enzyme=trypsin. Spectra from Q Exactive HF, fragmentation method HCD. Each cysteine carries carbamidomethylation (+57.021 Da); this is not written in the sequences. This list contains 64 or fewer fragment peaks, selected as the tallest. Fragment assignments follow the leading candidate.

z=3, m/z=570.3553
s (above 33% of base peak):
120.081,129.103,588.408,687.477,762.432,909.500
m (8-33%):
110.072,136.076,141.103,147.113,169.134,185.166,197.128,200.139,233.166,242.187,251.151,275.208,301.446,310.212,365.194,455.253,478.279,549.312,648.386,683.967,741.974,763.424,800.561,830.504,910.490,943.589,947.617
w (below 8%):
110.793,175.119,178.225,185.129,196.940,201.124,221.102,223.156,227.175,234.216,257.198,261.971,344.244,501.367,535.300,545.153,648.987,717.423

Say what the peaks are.
y1 at 147.11, y2 at 275.21, y4 at 501.37, y5 at 588.41, y6 at 687.48, y6++ at 344.24, y7 at 800.56, y8 at 947.62, b3 at 365.19, b4 at 478.28, b5 at 549.31, b6 at 648.39, b7 at 762.43, b8 at 909.50, b8++ at 455.25, y1-H2O at 129.10, y2-H2O at 257.20, a2 at 200.14, int. LA at 185.13, int. SL at 201.12, int. IH-CO at 223.16, int. LL at 227.18, int. LK at 242.19, int. IH at 251.15, imm(H) at 110.07, imm(F) at 120.08

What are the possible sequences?
* NIHLAVNFLVSLLKK (99%)

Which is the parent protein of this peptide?
Large ribosomal subunit protein uL1 (rpl10a, Q6PC69), residues 181 to 195.